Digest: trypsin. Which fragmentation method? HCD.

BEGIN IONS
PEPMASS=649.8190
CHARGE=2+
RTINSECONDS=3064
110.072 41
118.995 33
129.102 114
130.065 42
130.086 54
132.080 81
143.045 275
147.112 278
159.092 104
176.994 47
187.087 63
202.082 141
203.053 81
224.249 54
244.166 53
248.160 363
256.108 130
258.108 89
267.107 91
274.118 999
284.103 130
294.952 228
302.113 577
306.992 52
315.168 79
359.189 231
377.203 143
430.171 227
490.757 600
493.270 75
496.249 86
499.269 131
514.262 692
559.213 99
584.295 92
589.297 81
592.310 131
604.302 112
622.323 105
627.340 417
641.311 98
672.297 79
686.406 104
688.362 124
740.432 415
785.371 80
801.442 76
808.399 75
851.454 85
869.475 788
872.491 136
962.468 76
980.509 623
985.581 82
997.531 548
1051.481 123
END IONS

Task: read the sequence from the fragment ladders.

With a charge of 2+, the precursor at m/z 649.8190 amounts to 1297.623 Da as a neutral molecule.

y series | from C-terminus | start H2O + H+ (19.018):
y1 147.112: +128.094 = K
y2 248.160: +101.048 = T
y3 377.203: +129.043 = E
y4 514.262: +137.059 = H
y5 627.340: +113.078 = L/I
y6 740.432: +113.092 = L/I
y7 869.475: +129.043 = E
y8 997.531: +128.056 = Q
From the last y ion to the intact peptide (MH+): 301.10 = possibly D + W (order not shown)

From a start of one proton (1.007), the b ions read from the N-terminal end:
b2 302.113: +301.106 = possibly D + W (order not shown)
b3 430.171: +128.058 = Q
b4 559.213: +129.042 = E
b5 672.297: +113.084 = L/I
b? 1051.481: +379.184 = a stretch that the mass alone does not identify
Interval from the last b ion to the full peptide (MH+ less H2O): 229.14 = possibly K + T (order not shown)

So far the sequence reads (301.106 Da)QELLHETK, with masses in place of the unread parts. Any L could be I.

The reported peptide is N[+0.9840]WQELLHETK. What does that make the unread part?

Gap 301.106 -> N[+0.9840]W (301.106)
Total: 1297.630 Da calculated, 1297.623 Da from the precursor.

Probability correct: 0.99
What each peak is: imm. H at 110.072; y1-H2O at 129.102; y1-NH3 at 130.086; y1 at 147.112; imm. W at 159.092; y2 at 248.160; int QE at 258.108; int HE at 267.107; a2 at 274.118; b2-H2O at 284.103; b2 at 302.113; y3-H2O at 359.189; y3 at 377.203; b3 at 430.171; y8-NH3 2+ at 490.757; y4-H2O at 496.249; y8 2+ at 499.269; y4 at 514.262; b4 at 559.213; y9 2+ at 592.310; y5 at 627.340; parent-NH3 2+ at 641.311; b5 at 672.297; y6 at 740.432; y7-H2O at 851.454; y7 at 869.475; y8-NH3 at 980.509; y8 at 997.531; b8 at 1051.481